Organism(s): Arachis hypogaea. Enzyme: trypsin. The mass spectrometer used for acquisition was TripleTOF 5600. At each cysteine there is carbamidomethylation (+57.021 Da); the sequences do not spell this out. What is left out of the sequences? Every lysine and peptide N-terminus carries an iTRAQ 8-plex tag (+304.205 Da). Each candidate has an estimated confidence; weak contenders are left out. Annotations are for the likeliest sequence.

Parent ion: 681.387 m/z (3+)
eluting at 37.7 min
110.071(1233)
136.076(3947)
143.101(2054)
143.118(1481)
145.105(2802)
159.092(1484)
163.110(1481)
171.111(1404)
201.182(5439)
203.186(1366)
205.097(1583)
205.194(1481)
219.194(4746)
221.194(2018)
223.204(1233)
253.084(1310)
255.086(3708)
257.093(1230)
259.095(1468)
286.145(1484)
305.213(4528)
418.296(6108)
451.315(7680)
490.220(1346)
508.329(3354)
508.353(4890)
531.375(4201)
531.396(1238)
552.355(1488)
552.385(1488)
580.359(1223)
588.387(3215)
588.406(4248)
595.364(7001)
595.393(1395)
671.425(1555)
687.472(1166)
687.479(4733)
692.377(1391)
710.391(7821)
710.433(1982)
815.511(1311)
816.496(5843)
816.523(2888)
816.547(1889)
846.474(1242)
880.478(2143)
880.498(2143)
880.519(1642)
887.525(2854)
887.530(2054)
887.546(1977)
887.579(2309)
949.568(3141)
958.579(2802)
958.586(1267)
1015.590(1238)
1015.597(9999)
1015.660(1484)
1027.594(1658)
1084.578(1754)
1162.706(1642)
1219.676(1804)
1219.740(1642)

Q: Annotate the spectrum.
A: {"y1 +K": 451.32, "y2 +G": 508.33, "y3 +S": 595.36, "y4 +D": 710.39, "y6 +GL": 880.50, "y8 +GF": 1084.58, "b1 +L": 418.30, "b2 +I": 531.38, "b3 +G": 588.41, "b4 +V": 687.47, "b5 +E": 816.52, "b6 +A": 887.55, "b7 +A": 958.59, "b8 +G": 1015.60, "b10 +FG": 1219.68, "y4-H2O": 692.38, "whole tag": 305.21}

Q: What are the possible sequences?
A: LIGVEAAGFGLDSGK (firm, 99%)